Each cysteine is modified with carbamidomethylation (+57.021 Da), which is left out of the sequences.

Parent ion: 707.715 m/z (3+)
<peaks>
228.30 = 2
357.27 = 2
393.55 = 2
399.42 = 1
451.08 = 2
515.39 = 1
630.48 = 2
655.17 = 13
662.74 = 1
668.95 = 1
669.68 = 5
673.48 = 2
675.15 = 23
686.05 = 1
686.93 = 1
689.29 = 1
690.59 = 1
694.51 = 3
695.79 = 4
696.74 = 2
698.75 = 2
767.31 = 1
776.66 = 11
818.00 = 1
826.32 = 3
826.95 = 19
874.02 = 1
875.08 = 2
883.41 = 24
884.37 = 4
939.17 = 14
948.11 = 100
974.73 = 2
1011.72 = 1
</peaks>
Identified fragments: none made
Best candidate: unidentified
Measured neutral mass: 2120.123 Da

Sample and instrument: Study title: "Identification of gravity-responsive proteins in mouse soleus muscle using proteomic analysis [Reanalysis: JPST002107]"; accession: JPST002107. This one is from Mus musculus. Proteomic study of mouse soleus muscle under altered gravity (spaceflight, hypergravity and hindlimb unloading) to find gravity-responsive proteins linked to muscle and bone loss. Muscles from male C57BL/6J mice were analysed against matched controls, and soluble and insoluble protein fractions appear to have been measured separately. The protein sample was treated with trypsin for digestion. Fragment spectra were generated by CID and measured on LTQ Orbitrap Elite. Fragment tolerance: 0.5 m/z.